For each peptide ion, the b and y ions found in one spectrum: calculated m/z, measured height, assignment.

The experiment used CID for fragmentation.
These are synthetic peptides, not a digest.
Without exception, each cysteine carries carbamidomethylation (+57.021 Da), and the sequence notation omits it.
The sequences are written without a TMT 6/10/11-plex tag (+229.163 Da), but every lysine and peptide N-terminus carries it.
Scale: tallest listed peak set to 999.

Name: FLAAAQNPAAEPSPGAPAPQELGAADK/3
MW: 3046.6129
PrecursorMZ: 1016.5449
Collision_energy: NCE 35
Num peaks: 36
376.2757 255 y1
377.2386 106 b1
490.3227 128 b2
491.3027 42 y2
561.3598 42 b3
562.3398 42 y3
579.3218 64 y9²⁺
632.3969 42 b4
633.3769 42 y4
663.3668 170 y11²⁺
690.3984 106 y5
698.8853 42 y12²⁺
703.4340 21 b5
775.9224 531 y14²⁺
803.4824 85 y6
819.4385 42 y15²⁺
831.4926 85 b6
867.9648 999 y16²⁺
932.5250 234 y7
945.5355 298 b7
968.0047 42 y18²⁺
1052.0496 128 y20²⁺
1060.5836 64 y8
1109.0710 42 y21²⁺
1113.6254 64 b9
1157.6364 106 y9
1184.6625 191 b10
1208.6189 21 y23²⁺
1279.6560 42 y25²⁺
1313.7051 531 b11
1325.7262 383 y11
1396.7633 21 y12
1497.7899 149 b13
1550.8376 42 y14
1722.9012 42 b16
1734.9224 42 y16

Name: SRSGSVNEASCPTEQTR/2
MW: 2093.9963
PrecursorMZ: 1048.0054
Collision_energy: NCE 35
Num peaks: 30
317.2022 158 b1
404.2252 263 y3
473.3033 210 b2
533.2678 53 y4
589.7590 158 y10²⁺
617.3568 210 b4
634.3155 105 y5
682.8250 53 b11²⁺
731.3682 210 y6
768.3414 105 y14²⁺
781.8752 105 b13²⁺
803.4573 368 b6
846.3964 105 b14²⁺
891.3989 526 y7
910.4257 631 b15²⁺
917.5002 683 b7
960.9496 999 b16²⁺
978.4309 526 y8
1049.4680 53 y9
1117.5800 263 b9
1178.5106 53 y10
1204.6119 210 b10
1292.5536 315 y11
1364.6426 158 b11
1478.6541 210 y13
1562.7430 105 b13
1622.7075 421 y15
1691.7856 894 b14
1819.8442 105 b15
1920.8918 158 b16

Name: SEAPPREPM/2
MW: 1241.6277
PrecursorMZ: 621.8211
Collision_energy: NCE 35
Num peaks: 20
247.1111 190 y2
266.6310 10 y4²⁺
317.2022 130 b1
363.6838 20 y6²⁺
376.1537 30 y3
434.2479 629 b6²⁺
446.2448 689 b2
463.7237 70 y8²⁺
498.7692 999 b7²⁺
517.2819 709 b3
532.2548 60 y4
547.2956 120 b8²⁺
614.3347 70 b4
629.3076 30 y5
711.3875 20 b5
726.3604 559 y6
797.3975 699 y7
867.4886 40 b6
926.4400 120 y8
996.5312 30 b7

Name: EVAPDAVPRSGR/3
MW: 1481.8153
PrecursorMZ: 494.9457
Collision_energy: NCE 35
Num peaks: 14
286.6668 60 y5²⁺
319.1725 10 y3
359.2128 20 b1
371.7196 999 y7²⁺
458.2812 20 b2
477.7594 20 y9²⁺
513.2780 20 y10²⁺
529.3184 60 b3
562.8122 30 y11²⁺
572.3263 40 y5
654.8591 20 b11²⁺
741.3980 320 b5
742.4318 90 y7
812.4351 40 b6

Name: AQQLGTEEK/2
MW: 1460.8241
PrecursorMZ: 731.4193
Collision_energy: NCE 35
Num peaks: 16
301.2073 300 b1
368.2079 500 y4²⁺
376.2757 599 y1
396.7187 999 y5²⁺
429.2659 300 b2
505.3183 500 y2
557.3245 599 b3
634.3609 200 y3
670.4086 699 b4
792.4301 699 y5
828.4777 200 b6
905.5141 400 y6
957.5203 400 b7
1033.5728 200 y7
1086.5629 400 b8
1161.6312 200 y8

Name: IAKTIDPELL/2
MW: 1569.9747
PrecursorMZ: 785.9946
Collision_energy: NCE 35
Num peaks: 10
343.2543 10 b1
471.2813 40 y4
493.3441 30 b5²⁺
550.8576 999 b6²⁺
663.9053 130 b8²⁺
720.4473 140 b9²⁺
872.5970 10 b4
985.6810 20 b5
1100.7080 140 b6
1228.7350 10 y9

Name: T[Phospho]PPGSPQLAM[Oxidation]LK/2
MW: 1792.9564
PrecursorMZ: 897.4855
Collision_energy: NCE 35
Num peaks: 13
376.2757 20 y1
411.1842 470 b1
489.3598 10 y2
636.3952 10 y3
692.3970 300 y11²⁺
707.4323 20 y4
749.3433 20 b5
820.5164 20 y5
1045.6277 80 y7
1132.6598 10 y8
1189.6812 50 y9
1286.7340 20 y10
1383.7867 999 y11

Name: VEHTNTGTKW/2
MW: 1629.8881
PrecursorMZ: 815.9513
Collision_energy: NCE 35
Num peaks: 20
329.2386 220 b1
458.2812 509 b2
484.7536 10 b7²⁺
562.3550 150 y2
587.3143 40 y8²⁺
595.3401 250 b3
651.8356 30 y9²⁺
663.4027 100 y3
696.3878 180 b4
713.9064 999 b9²⁺
720.4242 310 y4
810.4307 20 b5
821.4719 110 y5
911.4784 80 b6
935.5148 330 y6
968.4999 70 b7
1036.5625 440 y7
1069.5476 60 b8
1173.6213 490 y8
1302.6639 300 y9

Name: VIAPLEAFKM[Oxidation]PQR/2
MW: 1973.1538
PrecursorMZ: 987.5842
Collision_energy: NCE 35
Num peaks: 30
329.2386 310 b1
400.2303 120 y3
442.3227 559 b2
513.3598 999 b3
547.2657 50 y4
561.8182 20 y7²⁺
610.4125 40 b4
626.3395 20 y8²⁺
682.8815 30 y9²⁺
714.4550 90 b9²⁺
723.4966 100 b5
731.4079 170 y10²⁺
766.9265 110 y11²⁺
787.9727 40 b10²⁺
823.4685 220 y12²⁺
852.5392 320 b6
900.5283 170 b12²⁺
904.5236 60 y5
923.5764 230 b7
1051.5920 70 y6
1070.6448 110 b8
1122.6292 320 y7
1251.6718 50 y8
1364.7557 30 y9
1427.9026 220 b9
1461.8086 939 y10
1532.8457 440 y11
1574.9380 110 b10
1645.9297 320 y12
1800.0494 130 b12

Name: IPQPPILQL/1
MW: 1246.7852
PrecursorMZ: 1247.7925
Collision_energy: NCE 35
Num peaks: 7
568.3656 120 b3
583.3813 20 y5
680.4341 999 y6
875.5552 90 b6
905.5455 669 y8
988.6393 210 b7
1116.6979 280 b8

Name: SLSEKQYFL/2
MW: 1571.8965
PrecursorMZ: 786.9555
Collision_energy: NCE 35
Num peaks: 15
317.2022 60 b1
430.2863 60 b2
502.3130 130 b5²⁺
517.3184 50 b3
566.3423 410 b6²⁺
628.8580 20 y8²⁺
646.3609 140 b4
647.8740 999 b7²⁺
721.4082 899 b8²⁺
927.5501 160 y5
1003.6188 40 b5
1056.5928 50 y6
1131.6774 30 b6
1143.6248 130 y7
1256.7089 70 y8

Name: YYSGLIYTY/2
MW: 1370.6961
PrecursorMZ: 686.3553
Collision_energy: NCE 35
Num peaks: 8
283.1288 310 y2
446.1922 448 y3
556.2969 34 b2
559.2762 103 y4
643.3289 34 b3
813.4344 207 b5
926.5185 999 b6
1089.5818 689 b7

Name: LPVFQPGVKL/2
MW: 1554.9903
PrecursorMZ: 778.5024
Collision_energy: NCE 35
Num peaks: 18
343.2543 330 b1
371.7549 20 y5²⁺
440.3070 20 b2
489.3598 90 y2
539.3754 80 b3
588.4282 20 y3
607.3790 110 y9²⁺
645.4497 30 y4
686.4438 110 b4
712.9551 200 b9²⁺
742.5024 699 y5
814.5024 300 b5
870.5610 70 y6
968.5767 20 b7
1017.6295 130 y7
1067.6451 50 b8
1116.6979 20 y8
1213.7506 999 y9

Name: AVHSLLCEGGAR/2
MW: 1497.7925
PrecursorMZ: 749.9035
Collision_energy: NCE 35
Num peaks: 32
246.1561 368 y2
301.2073 536 b1
303.1775 42 y3
325.1398 32 y6²⁺
360.1990 421 y4
381.6818 32 y7²⁺
400.2757 694 b2
425.7710 32 b6²⁺
438.2238 42 y8²⁺
489.2416 84 y5
505.7864 95 b7²⁺
537.3347 337 b3
550.2693 63 y10²⁺
570.3077 305 b8²⁺
598.8184 210 b9²⁺
599.8035 610 y11²⁺
624.3667 231 b4
627.3291 273 b10²⁺
649.2722 221 y6
662.8477 231 b11²⁺
737.4507 305 b5
762.3563 252 y7
850.5348 315 b6
875.4404 231 y8
962.4724 641 y9
1010.5654 137 b7
1099.5312 999 y10
1139.6080 452 b8
1196.6295 74 b9
1198.5997 547 y11
1253.6510 662 b10
1324.6881 158 b11